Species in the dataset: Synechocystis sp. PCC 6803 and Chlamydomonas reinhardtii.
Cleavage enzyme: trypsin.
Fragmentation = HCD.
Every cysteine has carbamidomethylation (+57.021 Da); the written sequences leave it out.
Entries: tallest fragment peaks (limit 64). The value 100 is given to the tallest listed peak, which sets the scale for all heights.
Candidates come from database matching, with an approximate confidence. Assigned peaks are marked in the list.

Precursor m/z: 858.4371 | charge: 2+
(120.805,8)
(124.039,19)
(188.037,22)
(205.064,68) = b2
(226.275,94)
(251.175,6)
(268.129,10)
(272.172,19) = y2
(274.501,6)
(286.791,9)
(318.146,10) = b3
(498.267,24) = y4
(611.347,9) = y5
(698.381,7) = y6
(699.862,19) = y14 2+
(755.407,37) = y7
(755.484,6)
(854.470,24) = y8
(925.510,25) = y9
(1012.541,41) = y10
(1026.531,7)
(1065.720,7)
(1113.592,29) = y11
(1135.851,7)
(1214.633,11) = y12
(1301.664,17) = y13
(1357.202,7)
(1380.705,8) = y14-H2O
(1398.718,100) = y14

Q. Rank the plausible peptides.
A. GM(+15.99)LPSTTSAVGSLPEPR (99%)

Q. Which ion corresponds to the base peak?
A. m/z 1398.718 is labelled y14, which refers to the last 14 residues (PSTTSAVGSLPEPR), charge 1+.

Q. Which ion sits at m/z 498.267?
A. The ion y4 gives the peak at m/z 498.267; it corresponds to the last 4 residues (PEPR), charge 1+.

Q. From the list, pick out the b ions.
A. b2 and b3.